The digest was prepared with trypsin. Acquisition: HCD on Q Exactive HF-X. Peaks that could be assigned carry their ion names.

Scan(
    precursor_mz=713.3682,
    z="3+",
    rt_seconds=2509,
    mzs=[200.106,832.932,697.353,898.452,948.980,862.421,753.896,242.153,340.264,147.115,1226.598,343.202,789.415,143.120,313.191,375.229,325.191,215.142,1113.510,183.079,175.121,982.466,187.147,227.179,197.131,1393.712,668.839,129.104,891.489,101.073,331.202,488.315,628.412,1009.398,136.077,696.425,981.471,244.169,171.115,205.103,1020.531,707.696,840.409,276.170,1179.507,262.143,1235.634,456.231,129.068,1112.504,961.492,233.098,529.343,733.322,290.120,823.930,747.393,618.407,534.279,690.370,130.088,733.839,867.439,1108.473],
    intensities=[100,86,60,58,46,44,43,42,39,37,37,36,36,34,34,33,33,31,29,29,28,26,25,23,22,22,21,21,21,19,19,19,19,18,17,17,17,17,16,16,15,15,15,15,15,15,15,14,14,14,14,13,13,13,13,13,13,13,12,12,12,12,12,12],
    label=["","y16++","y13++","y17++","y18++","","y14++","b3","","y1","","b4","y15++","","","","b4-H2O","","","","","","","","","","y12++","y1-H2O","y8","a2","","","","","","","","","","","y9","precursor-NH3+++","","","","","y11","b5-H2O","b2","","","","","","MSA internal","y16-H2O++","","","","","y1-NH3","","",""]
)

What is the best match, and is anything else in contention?
  GALTMSAIGTSQESADKETIK | 0.99
Further peaks fit a co-eluting peptide: AQLMDYQAEVEK (2+, m/z 712.85): 200.106: b2; 313.191: b3; 375.229: y3; 981.471: y8; 1112.504: y9